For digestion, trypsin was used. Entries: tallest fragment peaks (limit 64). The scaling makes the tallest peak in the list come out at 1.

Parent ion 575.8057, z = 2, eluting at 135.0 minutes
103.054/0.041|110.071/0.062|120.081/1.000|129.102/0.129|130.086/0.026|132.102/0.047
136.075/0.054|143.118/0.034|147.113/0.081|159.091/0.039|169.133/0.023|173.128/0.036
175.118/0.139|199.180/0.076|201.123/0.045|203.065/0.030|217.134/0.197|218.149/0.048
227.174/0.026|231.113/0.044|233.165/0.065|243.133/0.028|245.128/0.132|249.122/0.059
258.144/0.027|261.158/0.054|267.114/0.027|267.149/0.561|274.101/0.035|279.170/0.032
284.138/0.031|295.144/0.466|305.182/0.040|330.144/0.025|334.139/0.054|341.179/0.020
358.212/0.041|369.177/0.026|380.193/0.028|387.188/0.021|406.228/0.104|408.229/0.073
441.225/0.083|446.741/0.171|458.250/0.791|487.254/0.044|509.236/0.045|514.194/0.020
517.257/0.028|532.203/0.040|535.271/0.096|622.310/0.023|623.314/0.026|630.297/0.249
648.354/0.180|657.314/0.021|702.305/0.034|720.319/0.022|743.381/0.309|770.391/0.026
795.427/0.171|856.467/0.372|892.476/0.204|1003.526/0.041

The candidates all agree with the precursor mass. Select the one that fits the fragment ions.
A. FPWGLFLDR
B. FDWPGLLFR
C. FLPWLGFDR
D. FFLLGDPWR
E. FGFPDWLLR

FFLLGDPWR, candidate D. Matched b and y ions stand at 3 for A, 2 for B, 4 for C, 8 for D and 2 for E.

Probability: 99%
Identified fragments: 175.12 y1; 458.25 y3; 630.30 y5; 743.38 y6; 856.47 y7; 1003.53 y8; 295.14 b2; 408.23 b3; 441.23 y3-NH3; 267.15 a2; 199.18 internal LL-CO; 227.17 internal LL; 233.17 internal FL-CO; 261.16 internal FL; 284.14 internal PW; 120.08 imm(F); 159.09 imm(W)